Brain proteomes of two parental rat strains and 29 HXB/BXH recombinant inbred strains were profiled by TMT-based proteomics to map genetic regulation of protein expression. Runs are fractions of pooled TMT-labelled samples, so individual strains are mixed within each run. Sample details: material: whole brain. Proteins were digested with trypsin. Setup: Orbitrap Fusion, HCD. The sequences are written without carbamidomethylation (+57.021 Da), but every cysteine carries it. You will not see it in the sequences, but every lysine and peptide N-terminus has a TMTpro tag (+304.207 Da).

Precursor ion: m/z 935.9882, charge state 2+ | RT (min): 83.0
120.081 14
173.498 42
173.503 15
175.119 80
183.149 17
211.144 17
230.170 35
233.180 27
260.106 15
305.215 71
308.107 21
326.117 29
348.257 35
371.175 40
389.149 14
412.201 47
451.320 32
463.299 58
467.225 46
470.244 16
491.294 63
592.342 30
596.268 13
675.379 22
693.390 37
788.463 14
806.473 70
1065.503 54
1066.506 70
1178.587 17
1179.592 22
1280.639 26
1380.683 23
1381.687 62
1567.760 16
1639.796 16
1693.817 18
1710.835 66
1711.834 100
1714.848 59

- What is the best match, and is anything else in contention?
  WTTLPICVEYER
ID confidence: 0.99

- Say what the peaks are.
  175.119,y1
305.215,tag ion
371.175,internal-PIC
389.149,internal-CVE
463.299,a1
467.225,y3
470.244,internal-PICV
491.294,b1
592.342,b2
596.268,y4
675.379,b3-H2O
693.390,b3
788.463,b4-H2O
806.473,b4
1065.503,y8
1066.506,y8 M+1
1178.587,y9
1179.592,y9 M+1
1380.683,y11

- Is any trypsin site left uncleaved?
  No.

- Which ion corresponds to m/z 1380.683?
  The ion y11 gives the peak at m/z 1380.683; it corresponds to the last 11 residues (TTLPICVEYER), charge 1+.

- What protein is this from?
  Complement factor H (Cfh, Q91YB6), residues 677 to 688.

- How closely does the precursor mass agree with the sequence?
  Taking 935.9883 as the calculated m/z, the error equals -0.1 ppm.